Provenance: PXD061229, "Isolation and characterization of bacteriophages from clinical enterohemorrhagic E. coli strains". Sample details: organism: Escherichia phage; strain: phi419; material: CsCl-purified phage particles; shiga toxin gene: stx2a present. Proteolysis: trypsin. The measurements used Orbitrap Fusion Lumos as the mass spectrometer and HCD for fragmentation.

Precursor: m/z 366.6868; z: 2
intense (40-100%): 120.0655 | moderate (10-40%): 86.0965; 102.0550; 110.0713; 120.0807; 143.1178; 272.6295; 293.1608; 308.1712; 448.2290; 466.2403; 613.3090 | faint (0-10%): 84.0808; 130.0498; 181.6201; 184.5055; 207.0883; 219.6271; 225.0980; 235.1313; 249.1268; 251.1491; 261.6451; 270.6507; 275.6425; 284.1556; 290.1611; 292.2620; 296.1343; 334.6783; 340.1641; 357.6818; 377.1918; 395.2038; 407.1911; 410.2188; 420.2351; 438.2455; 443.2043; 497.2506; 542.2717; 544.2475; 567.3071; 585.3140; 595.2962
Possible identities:
* GLHSAFT (probable)
PTMs: none
Precursor error: -1.6 ppm
Intensity explained: 79%
Interpreted peaks: 86.0965 L/I immonium, 102.0550 y1-18, 110.0713 H immonium, 120.0655 y1, 120.0807 F immonium, 143.1178 a2, 207.0883 internal HS-18, 225.0980 internal HS, 251.1491 internal LH, 272.6295 y5-18^2+, 290.1611 b3-18, 296.1343 internal HSA, 308.1712 b3, 357.6818 precursor-18^2+, 377.1918 b4-18, 395.2038 b4, 407.1911 y4-18, 438.2455 a5, 443.2043 internal HSAF, 448.2290 b5-18, 466.2403 b5, 544.2475 y5-18, 585.3140 a6, 595.2962 b6-18, 613.3090 b6